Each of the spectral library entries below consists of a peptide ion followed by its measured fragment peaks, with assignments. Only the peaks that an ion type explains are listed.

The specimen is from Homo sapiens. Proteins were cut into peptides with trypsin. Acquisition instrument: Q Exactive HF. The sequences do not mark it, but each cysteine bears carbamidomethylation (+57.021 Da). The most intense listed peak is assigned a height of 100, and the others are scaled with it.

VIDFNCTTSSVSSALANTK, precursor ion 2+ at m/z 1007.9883
147.112,14 <y1>
185.164,49 <a2>
213.159,18 <b2>
248.161,13 <y2>
328.186,56 <b3>
345.177,10 <y3-NH3>
362.204,17 <y3>
433.238,46 <y4>
546.324,15 <y5>
589.288,12 <b5>
704.388,13 <y7>
749.325,13 <b6>
791.421,89 <y8>
890.486,18 <y9>
977.524,36 <y10>
1064.569,100 <y11>
1165.606,71 <y12>
1266.659,70 <y13>
1426.698,65 <y14>
1540.719,48 <y15>
How sure: very high

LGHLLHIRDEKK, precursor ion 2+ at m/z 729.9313
110.072,31 <immonium H>
129.102,100 <y1-H2O>
130.087,8 <y1-NH3>
147.113,12 <y1>
275.208,9 <y2>
308.172,51 <b3>
393.262,11 <a4>
421.257,28 <b4>
534.342,32 <b5>
644.877,8 <y10^2>
656.882,26 <b11^2>
675.379,9 <y5>
788.465,10 <y6>
925.524,36 <y7>
1038.609,34 <y8>
1055.608,11 <b9>
1151.704,9 <y9>
How sure: very high

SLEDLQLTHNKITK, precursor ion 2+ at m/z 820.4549
129.102,59 <y1-H2O>
130.087,23 <y1-NH3>
147.113,45 <y1>
173.129,89 <a2>
201.124,67 <b2>
230.151,23 <y2-H2O>
245.079,8 <int ED>
248.161,100 <y2>
330.168,18 <b3>
358.161,8 <int LED>
361.247,20 <y3>
427.182,9 <b4-H2O>
445.195,48 <b4>
489.340,8 <y4>
530.286,19 <a5>
533.312,8 <y9-NH3^2>
540.266,9 <b5-H2O>
558.279,23 <b5>
598.367,20 <y10^2>
603.388,26 <y5>
655.879,9 <y11^2>
686.342,8 <b6>
696.883,10 <b12^2>
720.399,40 <y12^2>
740.444,34 <y6>
811.453,10 <precursor-H2O^2>
811.950,36 <precursor-NH3^2>
841.490,53 <y7>
936.571,11 <y8-H2O>
954.572,68 <y8>
1065.620,27 <y9-NH3>
1082.637,45 <y9>
1151.588,9 <b10>
1195.736,18 <y10>
1279.679,18 <b11>
1310.755,24 <y11>
1374.757,23 <b12-H2O>
1392.770,24 <b12>
How sure: very high